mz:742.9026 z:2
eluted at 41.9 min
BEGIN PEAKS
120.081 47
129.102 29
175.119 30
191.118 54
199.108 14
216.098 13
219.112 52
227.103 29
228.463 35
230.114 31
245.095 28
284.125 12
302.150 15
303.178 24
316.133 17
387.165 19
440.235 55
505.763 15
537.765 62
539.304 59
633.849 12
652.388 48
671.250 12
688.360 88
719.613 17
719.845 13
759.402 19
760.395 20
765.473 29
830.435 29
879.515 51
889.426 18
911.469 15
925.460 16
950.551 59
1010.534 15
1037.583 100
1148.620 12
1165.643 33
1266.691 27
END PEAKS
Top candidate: AFTQSANLIVHQR
ID confidence: confident, 99%
Modified residues: none
Calculated monoisotopic mass: 1483.7896 Da
Precursor error: +0.7 ppm
Bond coverage: 11 of 12
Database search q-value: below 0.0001
Source protein: Zinc finger protein 35 (ZNF35, P13682)
Residues: 370-382
Residues the ladder does not order: A1-F2
Peak annotations: immonium F (120.081) | y1 (175.119) | a2 (191.118) | internal QS (216.098) | b2 (219.112) | internal TQ (230.114) | b3-H2O (302.150) | y2 (303.178) | y3 (440.235) | y4 (539.304) | y11++ (633.849) | y5 (652.388) | y6 (765.473) | y7 (879.515) | y8 (950.551) | y9 (1037.583) | y10-NH3 (1148.620) | y10 (1165.643) | y11 (1266.691)
Probably mixed in: GPEEEEIGSPEPM[Oxidation]AAPASASQK, charge 3, m/z 743.34; its peaks: b3 (284.125) | b6 (671.250) | y7 (688.360) | y8 (759.402) | y9 (830.435)

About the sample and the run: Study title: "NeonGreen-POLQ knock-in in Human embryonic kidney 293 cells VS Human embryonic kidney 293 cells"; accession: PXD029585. Origin (species): Homo sapiens. Sample conditions: strain: HEK-293T; material: nuclear extract; extract: mNeonGreen-Trap immunoprecipitation. Digestion protease: trypsin. Mass spectrometer Orbitrap Exploris 480, fragmentation HCD.